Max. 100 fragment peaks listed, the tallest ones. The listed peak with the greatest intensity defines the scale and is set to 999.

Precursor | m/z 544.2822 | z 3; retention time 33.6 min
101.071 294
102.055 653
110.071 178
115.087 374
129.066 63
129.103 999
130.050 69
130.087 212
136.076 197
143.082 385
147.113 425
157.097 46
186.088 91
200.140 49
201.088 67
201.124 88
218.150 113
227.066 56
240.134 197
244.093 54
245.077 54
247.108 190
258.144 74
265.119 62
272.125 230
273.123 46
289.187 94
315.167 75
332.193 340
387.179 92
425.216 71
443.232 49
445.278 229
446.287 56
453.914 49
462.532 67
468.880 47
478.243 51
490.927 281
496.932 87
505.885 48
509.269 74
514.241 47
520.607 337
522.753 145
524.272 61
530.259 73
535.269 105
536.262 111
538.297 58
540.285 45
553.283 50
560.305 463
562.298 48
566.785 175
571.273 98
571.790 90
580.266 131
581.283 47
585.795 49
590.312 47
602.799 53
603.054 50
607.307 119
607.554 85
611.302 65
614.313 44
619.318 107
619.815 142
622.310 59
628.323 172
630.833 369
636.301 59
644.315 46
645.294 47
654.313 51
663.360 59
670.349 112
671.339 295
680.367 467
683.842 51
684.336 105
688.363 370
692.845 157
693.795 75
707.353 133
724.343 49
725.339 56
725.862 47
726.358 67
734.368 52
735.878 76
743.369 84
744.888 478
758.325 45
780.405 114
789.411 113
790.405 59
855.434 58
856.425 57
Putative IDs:
1. AAEVKDRAAETAEAAK, highly likely, 90%
Formula: C67H115N21O26; Precursor error: -4.6 ppm; Cleavages seen: 13 of 15; Precursor neutral mass: 1629.825 Da
Fragment matches: 147.11 -> y1 +K, 218.15 -> y2 +A, 289.19 -> y3 +A, 590.31 -> y6 +TAE, 790.41 -> y8 +AE, 509.27 -> y10^2 +RA, 566.79 -> y11^2 +D, 630.83 -> y12^2 +K, 680.37 -> y13^2 +V, 453.91 -> y13^3, 744.89 -> y14^2 +E, 780.41 -> y15^2 +A, 520.61 -> y15^3, 143.08 -> b2 +AA, 272.13 -> b3 +E, 614.31 -> b6 +VKD, 571.79 -> b11^2, 607.31 -> b12^2 +A, 707.35 -> b14^2 +EA, 129.10 -> y1-H2O, 130.09 -> y1-NH3, 200.14 -> y2-H2O, 201.12 -> y2-NH3, 622.31 -> y12-NH3^2, 735.88 -> y14-H2O^2, 734.37 -> b15-NH3^2, 115.09 -> a2, 102.06 -> imm. E

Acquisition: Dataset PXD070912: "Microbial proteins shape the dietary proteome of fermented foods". Metaproteomic survey of 17 fermented foods, each analysed in triplicate, to measure how much microbial protein contributes to the food proteome. This subset holds three tempeh runs. The sample: material: tempeh; extract: SDS lysate, S-Trap tryptic peptides. Protease: trypsin. These are HCD spectra acquired on Orbitrap Exploris 480.